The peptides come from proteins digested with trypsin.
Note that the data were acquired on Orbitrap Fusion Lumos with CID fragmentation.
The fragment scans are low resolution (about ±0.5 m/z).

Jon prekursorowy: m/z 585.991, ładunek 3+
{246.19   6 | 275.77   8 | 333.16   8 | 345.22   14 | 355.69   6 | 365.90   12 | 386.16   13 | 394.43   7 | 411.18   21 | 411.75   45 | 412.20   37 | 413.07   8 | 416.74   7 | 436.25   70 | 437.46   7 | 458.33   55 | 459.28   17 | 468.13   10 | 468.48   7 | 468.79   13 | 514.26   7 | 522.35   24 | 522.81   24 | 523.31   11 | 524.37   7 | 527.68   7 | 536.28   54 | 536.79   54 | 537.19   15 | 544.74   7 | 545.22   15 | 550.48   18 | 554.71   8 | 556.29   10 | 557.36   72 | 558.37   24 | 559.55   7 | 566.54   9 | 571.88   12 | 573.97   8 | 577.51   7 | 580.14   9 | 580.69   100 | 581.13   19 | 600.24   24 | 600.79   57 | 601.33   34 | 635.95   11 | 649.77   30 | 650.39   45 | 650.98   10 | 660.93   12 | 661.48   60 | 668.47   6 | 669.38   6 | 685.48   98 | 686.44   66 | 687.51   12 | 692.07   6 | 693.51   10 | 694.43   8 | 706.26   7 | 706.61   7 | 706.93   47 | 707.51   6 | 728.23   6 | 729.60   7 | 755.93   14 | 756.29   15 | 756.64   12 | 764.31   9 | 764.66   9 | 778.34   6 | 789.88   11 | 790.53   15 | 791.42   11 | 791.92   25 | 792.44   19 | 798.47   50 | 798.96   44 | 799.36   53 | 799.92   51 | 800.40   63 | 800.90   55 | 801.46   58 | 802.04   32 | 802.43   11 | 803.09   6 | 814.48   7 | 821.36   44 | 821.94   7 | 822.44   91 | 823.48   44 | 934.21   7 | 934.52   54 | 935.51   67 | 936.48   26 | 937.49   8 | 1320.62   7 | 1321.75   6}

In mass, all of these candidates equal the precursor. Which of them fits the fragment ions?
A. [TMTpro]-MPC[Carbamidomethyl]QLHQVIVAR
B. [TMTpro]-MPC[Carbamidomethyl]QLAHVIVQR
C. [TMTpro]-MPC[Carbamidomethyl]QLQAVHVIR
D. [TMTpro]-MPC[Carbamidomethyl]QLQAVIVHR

[TMTpro]-MPC[Carbamidomethyl]QLHQVIVAR, labeled A.

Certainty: high
Matched peaks:
246.19	y2
345.22	y3
458.33	y4
557.36	y5
685.48	y6
822.44	y7
411.75	y7 2+
935.51	y8
468.79	y8 2+
1320.62	y11
660.93	y11 2+
436.25	b1
821.36	b4
934.52	b5
536.28	b6 2+
600.79	b7 2+
649.77	b8 2+
706.61	b9 2+
756.29	b10 2+
791.92	b11 2+
668.47	y6-NH3
580.14	prec-H2O 3+
459.28	y4 isotope
558.37	y5 isotope
823.48	y7 isotope
936.48	y8 isotope
1321.75	y11 isotope